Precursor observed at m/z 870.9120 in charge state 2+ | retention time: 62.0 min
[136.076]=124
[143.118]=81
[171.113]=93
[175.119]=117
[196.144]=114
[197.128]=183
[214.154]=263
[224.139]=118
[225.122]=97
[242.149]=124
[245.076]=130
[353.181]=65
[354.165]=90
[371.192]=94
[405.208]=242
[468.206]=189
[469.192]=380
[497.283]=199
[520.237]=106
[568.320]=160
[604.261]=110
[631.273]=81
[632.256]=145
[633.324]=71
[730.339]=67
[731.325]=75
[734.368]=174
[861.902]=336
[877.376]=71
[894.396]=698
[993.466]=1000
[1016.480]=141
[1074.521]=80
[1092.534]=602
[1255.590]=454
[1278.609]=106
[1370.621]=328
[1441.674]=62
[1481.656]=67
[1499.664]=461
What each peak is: 136.076 [immonium Y] | 175.119 [y(1)] | 214.154 [a(2)] | 224.139 [b(2)-H2O] | 225.122 [b(2)-NH3] | 242.149 [b(2)] | 245.076 [internal ED] | 353.181 [b(3)-H2O] | 354.165 [b(3)-NH3] | 371.192 [b(3)] | 405.208 [y(3)] | 468.206 [b(4)-H2O] | 469.192 [b(4)-NH3] | 520.237 [y(4)] | 631.273 [b(5)-H2O] | 632.256 [b(5)-NH3] | 633.324 [y(5)] | 730.339 [b(6)-H2O] | 731.325 [b(6)-NH3] | 734.368 [y(6)] | 861.902 [precursor-H2O++] | 877.376 [y(7)-NH3] | 894.396 [y(7)] | 993.466 [y(8)] | 1074.521 [y(9)-H2O] | 1092.534 [y(9)] | 1255.590 [y(10)] | 1370.621 [y(11)] | 1481.656 [y(12)-H2O] | 1499.664 [y(12)]
Match: QLEDYVVC(cam)TLDTER, probability 0.99
Mods: carbamidomethylation on C8
Elemental formula: C73H117N19O28S
Calculated mass: 1739.8036 Da
Mass error: +3.3 ppm
Share of listed intensity explained: 85%
Protein: FK506-binding protein (SMACR_02962, A0A8S9A086)
Position in protein: 163-176
Species: Sordaria macrospora
Observed mass: 1739.809 Da
Termini: one end was not made by the enzyme
Stretches of unproven order: Q1-L2, T12-E13

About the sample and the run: This sample is of Sordaria macrospora origin. Sample conditions: strain: R19027 (wild type); genotype: wild type; genome: PRJNA391581; material: mycelium; time: 7 days; medium: BMM liquid medium; method: trypsin digestion, pH 8. Proteins were subjected to digestion with trypsin.